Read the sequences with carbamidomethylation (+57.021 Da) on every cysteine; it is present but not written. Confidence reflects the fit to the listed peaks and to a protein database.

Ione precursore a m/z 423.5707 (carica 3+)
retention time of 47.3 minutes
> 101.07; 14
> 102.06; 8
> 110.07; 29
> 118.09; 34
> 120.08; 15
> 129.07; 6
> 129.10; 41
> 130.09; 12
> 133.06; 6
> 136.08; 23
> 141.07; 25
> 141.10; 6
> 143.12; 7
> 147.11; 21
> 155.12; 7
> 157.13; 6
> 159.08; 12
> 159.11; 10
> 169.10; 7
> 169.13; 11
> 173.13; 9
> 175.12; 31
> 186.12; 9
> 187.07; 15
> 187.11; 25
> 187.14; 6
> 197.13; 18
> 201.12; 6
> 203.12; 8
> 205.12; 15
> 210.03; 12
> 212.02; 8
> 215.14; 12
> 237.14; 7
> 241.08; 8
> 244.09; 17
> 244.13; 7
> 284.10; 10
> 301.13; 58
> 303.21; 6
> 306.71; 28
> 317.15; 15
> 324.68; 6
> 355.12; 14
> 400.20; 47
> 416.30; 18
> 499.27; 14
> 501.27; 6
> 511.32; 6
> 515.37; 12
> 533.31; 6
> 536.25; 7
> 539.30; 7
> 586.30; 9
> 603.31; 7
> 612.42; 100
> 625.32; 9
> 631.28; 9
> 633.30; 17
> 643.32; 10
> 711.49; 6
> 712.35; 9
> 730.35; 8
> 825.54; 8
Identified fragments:
175.12: y1+
303.21: y2+
416.30: y3+
515.37: y4+
612.42: y5+
306.71: y5++
711.49: y6+
825.54: y7+
187.07: b2+
533.31: y9-NH3++
159.08: a2+
101.07: Q immonium
102.06: E immonium
Best candidate: ADQENVPVLKR, very high
Modifications: none | Calculated mass: 1267.6884 Da | Precursor error: +1.4 ppm | Explained intensity: 27% | Bonds covered: 8 of 10 | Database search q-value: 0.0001 | Measured neutral mass: 1267.690 Da | Order not shown by the fragments: A1-D2, Q3-E4

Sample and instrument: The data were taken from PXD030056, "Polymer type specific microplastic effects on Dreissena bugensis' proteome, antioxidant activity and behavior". Sample origin: Dreissena rostriformis bugensis. Sample details: material: digestive gland. The proteins were cleaved with trypsin. Tandem mass spectra were obtained on Q Exactive HF-X.